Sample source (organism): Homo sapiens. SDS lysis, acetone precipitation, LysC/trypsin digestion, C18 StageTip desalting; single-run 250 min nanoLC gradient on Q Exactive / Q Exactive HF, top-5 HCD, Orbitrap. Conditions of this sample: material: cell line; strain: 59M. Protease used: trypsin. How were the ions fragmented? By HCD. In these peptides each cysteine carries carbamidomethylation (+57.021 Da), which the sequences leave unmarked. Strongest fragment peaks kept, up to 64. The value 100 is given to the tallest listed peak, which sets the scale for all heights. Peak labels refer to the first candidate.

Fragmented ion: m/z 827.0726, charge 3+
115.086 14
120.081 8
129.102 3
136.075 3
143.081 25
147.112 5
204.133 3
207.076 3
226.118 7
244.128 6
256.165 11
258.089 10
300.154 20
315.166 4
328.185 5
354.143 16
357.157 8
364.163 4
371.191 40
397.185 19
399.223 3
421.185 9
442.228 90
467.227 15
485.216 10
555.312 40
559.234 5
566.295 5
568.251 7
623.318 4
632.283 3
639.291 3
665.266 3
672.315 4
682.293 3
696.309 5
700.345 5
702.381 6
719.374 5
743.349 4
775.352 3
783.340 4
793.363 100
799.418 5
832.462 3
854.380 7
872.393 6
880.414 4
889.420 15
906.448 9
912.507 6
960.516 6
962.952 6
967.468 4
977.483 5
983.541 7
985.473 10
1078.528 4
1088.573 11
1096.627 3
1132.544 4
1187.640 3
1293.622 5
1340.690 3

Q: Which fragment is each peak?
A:
ion	m/z
y1 +K	147.112
y2 +G	204.133
y3 +C	364.163
y4 +G	421.185
y5 +F	568.251
y6 +A	639.291
y7 +G	696.309
y8 +P	793.363
y8^2+	397.185
y9 +I	906.448
y10 +A	977.483
y11 +T	1078.528
y14 +GGT	1293.622
y18^2+	889.420
y19^2+ +F	962.952
b1 +[+43.0058]-V	143.081
b2 +L	256.165
b3 +D	371.191
b4 +A	442.228
b5 +L	555.312
b6 +F	702.381
y1-18	129.102
y18-18^2+	880.414
a1	115.086
internal PGA	226.118
internal PC	258.089
internal LDA	300.154
internal PCV	357.157
internal PCVQ	485.216
immonium F	120.081

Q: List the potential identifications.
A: [+43.0058]-VLDALFPCVQGGTTAIPGAFGCGK
Probability: 99%
Could also be: nothing close

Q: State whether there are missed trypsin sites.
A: None were missed.